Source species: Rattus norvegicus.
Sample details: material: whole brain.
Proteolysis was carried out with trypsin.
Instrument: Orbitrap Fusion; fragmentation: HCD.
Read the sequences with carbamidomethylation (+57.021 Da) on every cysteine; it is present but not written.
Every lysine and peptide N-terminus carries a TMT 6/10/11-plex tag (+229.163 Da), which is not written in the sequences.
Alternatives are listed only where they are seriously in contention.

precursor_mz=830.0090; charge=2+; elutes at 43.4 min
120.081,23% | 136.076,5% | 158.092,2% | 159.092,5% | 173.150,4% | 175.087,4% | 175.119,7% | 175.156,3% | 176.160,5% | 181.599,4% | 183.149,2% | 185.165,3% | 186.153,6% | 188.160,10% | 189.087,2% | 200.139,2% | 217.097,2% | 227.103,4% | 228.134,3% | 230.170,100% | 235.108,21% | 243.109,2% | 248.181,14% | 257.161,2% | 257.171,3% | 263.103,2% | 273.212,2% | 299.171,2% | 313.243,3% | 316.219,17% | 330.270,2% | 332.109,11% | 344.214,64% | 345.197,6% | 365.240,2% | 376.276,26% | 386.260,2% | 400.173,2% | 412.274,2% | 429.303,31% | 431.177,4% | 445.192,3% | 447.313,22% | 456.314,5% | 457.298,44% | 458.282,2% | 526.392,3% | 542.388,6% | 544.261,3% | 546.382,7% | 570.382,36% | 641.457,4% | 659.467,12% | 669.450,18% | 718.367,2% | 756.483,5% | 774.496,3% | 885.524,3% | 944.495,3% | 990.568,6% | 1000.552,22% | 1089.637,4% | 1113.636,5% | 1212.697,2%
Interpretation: NILVSEDLVAK (0.99)
Chemical formula: C69[13C]8H133N15[15N]2O22
Error: +0.9 ppm
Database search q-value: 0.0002
From protein: Megakaryocyte-associated tyrosine-protein kinase (Matk, P41243)
Residues: 316-326
Fragment matches:
- intact tag, 230.170
- a1, 316.219
- int(SED), 332.109
- b1, 344.214
- y1, 376.276
- a2, 429.303
- int(VSED), 431.177
- int(SEDL), 445.192
- y2, 447.313
- b2, 457.298
- a3, 542.388
- y3, 546.382
- b3, 570.382
- y4-H2O, 641.457
- y4, 659.467
- b4, 669.450
- b5, 756.483
- y5, 774.496
- b6, 885.524
- y7, 990.568
- b7, 1000.552
- y8, 1089.637
- b8, 1113.636
- b9, 1212.697